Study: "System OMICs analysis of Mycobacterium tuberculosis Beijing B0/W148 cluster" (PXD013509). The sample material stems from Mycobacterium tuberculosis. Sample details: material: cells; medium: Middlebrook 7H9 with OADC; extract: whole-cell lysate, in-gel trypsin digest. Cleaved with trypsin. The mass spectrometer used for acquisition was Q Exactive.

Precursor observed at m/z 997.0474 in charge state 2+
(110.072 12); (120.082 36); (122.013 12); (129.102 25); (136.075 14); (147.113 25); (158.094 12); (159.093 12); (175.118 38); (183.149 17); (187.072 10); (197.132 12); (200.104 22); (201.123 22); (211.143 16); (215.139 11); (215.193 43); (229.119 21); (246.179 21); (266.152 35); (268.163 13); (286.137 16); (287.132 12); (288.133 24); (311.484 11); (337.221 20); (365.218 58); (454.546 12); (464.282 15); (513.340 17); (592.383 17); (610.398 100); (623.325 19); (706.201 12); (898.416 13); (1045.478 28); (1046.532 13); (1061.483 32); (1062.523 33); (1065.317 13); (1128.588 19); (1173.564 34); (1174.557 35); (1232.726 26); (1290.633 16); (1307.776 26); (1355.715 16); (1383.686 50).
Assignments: 110.072 immonium H, 120.082 immonium F, 129.102 y1-H2O, 147.113 y1, 246.179 y2, 266.152 int. PPA, 268.163 int. PAV, 288.133 b3-H2O, 365.218 int. PPAV, 513.340 y5, 610.398 y6, 1173.564 b10, 1174.557 b10+i, 1232.726 y11, 1355.715 a12, 1383.686 b12
Leading candidate: ASFLDQVHFQPLPPAVVK
Conf.: fairly high
Chemical formula: C95H145N23O24
Theoretical neutral mass: 1992.0833 Da
Mass error: -1.5 ppm
Intensity explained: 47%
Bond coverage: 6 of 17
Observed mass: 1992.080 Da
Order not fixed by the main ion series: A1-V7, H8-Q10, P11-L12, P14-V16